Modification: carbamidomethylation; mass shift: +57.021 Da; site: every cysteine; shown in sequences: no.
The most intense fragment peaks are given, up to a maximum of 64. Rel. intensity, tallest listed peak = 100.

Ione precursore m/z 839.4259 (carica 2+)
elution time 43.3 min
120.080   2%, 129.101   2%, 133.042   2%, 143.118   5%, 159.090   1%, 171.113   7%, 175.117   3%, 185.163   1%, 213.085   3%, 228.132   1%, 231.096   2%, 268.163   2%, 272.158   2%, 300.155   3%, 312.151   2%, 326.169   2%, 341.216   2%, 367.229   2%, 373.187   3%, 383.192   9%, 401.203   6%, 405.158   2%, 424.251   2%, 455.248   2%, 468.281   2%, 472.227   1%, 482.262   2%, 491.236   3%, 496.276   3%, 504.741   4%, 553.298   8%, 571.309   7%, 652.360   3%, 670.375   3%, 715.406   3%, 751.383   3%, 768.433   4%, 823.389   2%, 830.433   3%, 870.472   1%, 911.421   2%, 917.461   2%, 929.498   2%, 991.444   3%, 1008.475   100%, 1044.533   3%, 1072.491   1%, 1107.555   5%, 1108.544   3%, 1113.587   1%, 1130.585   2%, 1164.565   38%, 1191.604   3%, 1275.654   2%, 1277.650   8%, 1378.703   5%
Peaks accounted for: 175.117 [y(1) +R], 491.236 [y(5)], 911.421 [y(8) +CFL], 1008.475 [y(9) +P], 504.741 [y(9)^2+], 1164.565 [y(11) +GV], 1277.650 [y(12) +L], 1378.703 [y(13) +T], 171.113 [b(2) +AV], 300.155 [b(3) +E], 401.203 [b(4) +T], 571.309 [b(6) +LG], 670.375 [b(7) +V], 991.444 [y(9)-17], 383.192 [b(4)-18], 496.276 [b(5)-18], 553.298 [b(6)-18], 652.360 [b(7)-18], 143.118 [a(2)], 272.158 [a(3)], 213.085 [int. ET-18], 228.132 [int. LGG], 231.096 [int. ET], 405.158 [int. PCF], 120.080 [immonium F], 133.042 [immonium C(cam)]
Leading candidate: AVETLGVPCFLGGMAR, high, 99%
Mass error: -0.3 ppm | Cleavages seen: 9 of 15 | Source protein: 2-hydroxyacyl-CoA lyase 2 (ILVBL, A1L0T0) | Protein positions: 307-322
Another precursor seems to contribute: VLCLFDVDGTLTPAR, charge 2, m/z 838.94; its peaks: 715.406 [y(7)], 830.433 [y(8)], 929.498 [y(9)], 1044.533 [y(10)], 1191.604 [y(11)]

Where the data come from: Source species: Homo sapiens. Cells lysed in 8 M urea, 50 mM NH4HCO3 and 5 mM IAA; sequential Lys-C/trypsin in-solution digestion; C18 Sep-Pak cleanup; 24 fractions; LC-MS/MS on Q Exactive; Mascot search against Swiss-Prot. Experimental condition: run type: fraction series; strain: Hep3B; material: cells; health: hepatocellular carcinoma; method: Q Exactive, data-dependent LC-MS/MS; fraction: fraction 16. Fragmentation by HCD.